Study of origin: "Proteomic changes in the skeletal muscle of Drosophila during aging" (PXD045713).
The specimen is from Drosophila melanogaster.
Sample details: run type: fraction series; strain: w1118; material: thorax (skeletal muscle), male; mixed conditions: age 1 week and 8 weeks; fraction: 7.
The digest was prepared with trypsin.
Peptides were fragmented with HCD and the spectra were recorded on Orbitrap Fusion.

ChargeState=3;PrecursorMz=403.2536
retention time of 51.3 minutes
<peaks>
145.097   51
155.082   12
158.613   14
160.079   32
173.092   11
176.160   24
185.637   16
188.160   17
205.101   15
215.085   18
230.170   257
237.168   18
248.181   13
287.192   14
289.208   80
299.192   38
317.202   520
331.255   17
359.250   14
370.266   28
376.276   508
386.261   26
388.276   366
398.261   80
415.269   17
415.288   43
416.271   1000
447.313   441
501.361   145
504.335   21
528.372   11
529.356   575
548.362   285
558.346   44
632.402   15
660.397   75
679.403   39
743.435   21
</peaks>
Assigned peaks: 376.276 -> y1 +K[+229.1629] | 447.313 -> y2 +A | 548.362 -> y3 +T | 679.403 -> y4 +M | 317.202 -> b1 +[+229.1629]-S | 416.271 -> b2 +V | 529.356 -> b3 +I | 660.397 -> b4 +M | 359.250 -> y1-NH3 | 398.261 -> b2-H2O | 743.435 -> b5-H2O | 289.208 -> a1 | 388.276 -> a2 | 501.361 -> a3 | 632.402 -> a4 | 145.097 -> TA-CO internal | 155.082 -> TA-H2O internal | 173.092 -> TA internal | 230.170 -> cleaved tag
First choice: [+229.1629]-SVIMTAK[+229.1629]
Assignment confidence: 0.75
Other candidates: [+229.1629]-SVLMTAK[+229.1629] - 0.20
Leucine and isoleucine cannot be told apart here.
Precursor neutral mass: 1206.739 Da